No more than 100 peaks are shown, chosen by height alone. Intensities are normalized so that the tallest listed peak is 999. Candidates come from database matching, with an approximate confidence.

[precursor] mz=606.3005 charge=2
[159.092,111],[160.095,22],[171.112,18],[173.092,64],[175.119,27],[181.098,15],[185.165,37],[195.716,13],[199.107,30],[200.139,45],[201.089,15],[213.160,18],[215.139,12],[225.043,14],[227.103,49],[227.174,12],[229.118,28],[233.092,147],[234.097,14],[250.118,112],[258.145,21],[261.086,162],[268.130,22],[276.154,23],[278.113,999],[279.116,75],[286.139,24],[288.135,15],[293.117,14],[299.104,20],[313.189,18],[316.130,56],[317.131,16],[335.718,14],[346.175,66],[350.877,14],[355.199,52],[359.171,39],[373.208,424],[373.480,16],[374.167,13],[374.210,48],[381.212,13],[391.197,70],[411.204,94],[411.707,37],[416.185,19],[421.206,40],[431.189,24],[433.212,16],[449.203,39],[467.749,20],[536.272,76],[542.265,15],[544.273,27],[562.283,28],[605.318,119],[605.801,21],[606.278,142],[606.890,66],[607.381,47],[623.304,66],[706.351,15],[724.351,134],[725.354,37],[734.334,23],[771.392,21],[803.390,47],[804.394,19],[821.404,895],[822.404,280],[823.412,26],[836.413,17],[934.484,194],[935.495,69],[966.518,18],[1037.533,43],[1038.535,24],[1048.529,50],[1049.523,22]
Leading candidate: YNLPTSYPEK [99%]
PTMs: none | Theoretical neutral mass: 1210.5870 Da | Precursor mass error: -0.5 ppm | Bond coverage: 8 of 9 | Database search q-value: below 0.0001 | Protein match: Ribonuclease R (rnr, O67834) | Protein's organism: Aquifex aeolicus | Order not fixed by the main ion series: E9-K10
Ions assigned:
* 276.154 = y2
* 373.208 = y3
* 536.272 = y4
* 623.304 = y5
* 724.351 = y6
* 821.404 = y7
* 411.204 = y7²⁺
* 934.484 = y8
* 467.749 = y8²⁺
* 1048.529 = y9
* 278.113 = b2
* 391.197 = b3
* 258.145 = y2-H2O
* 355.199 = y3-H2O
* 803.390 = y7-H2O
* 261.086 = b2-NH3
* 374.167 = b3-NH3
* 250.118 = a2
* 171.112 = PT-CO internal
* 181.098 = PT-H2O internal
* 199.107 = PT internal
* 227.103 = PE internal
* 268.130 = PTS-H2O internal
* 286.139 = PTS internal
* 449.203 = PTSY internal
* 279.116 = b2 isotope
* 374.210 = y3 isotope
* 411.707 = y7²⁺ isotope
* 725.354 = y6 isotope
* 804.394 = y7-H2O isotope
* 822.404 = y7 isotope
* 823.412 = y7 2nd isotope
* 935.495 = y8 isotope
* 1049.523 = y9 isotope

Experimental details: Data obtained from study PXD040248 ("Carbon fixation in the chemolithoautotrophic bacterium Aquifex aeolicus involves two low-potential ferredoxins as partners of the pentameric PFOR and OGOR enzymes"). Sample origin: Aquifex aeolicus. Sample conditions: strain: VF5; material: cells; medium: SME mineral medium with thiosulfate under H2/CO2; time: late exponential phase; extract: total protein extract (5% SDS), S-Trap digestion. The proteins were cleaved with trypsin. The instrument in this experiment was Q Exactive; ions were fragmented by HCD.